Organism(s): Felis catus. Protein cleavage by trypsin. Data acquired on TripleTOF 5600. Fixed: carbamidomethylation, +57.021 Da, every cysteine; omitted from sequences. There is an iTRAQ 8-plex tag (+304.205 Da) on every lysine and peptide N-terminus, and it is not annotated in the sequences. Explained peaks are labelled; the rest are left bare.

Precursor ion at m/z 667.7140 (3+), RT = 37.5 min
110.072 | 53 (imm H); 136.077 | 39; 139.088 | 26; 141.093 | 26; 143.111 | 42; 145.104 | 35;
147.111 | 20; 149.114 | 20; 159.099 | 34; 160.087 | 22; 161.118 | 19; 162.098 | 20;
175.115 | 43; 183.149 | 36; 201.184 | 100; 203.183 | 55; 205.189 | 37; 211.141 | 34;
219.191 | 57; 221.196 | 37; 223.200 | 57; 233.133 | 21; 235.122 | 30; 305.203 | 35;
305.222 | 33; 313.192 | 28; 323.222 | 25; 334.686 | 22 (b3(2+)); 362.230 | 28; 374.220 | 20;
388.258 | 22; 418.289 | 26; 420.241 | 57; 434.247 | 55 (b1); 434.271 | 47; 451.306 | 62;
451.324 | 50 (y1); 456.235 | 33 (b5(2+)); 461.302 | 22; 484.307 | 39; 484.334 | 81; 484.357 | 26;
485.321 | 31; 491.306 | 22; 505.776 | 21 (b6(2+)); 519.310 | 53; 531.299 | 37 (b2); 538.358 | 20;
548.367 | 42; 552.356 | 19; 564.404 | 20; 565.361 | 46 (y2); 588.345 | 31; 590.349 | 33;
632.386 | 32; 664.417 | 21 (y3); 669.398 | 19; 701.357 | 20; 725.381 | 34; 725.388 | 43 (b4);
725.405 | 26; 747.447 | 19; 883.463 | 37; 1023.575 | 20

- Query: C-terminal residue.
  K, lysine.

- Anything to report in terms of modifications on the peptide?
  No reportable modification.

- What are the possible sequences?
  EPHGWVVDLVNK
P(correct): 99%

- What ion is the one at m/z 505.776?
  m/z 505.776 is identified as b6(2+), representing the first 6 residues (EPHGWV), charge 2+.

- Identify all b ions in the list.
  b1, b2, b3, b4, b5 and b6.

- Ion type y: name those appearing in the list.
  y1, y2 and y3.

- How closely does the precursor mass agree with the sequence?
  theoretical_mz=667.7174; error=-5.1 ppm.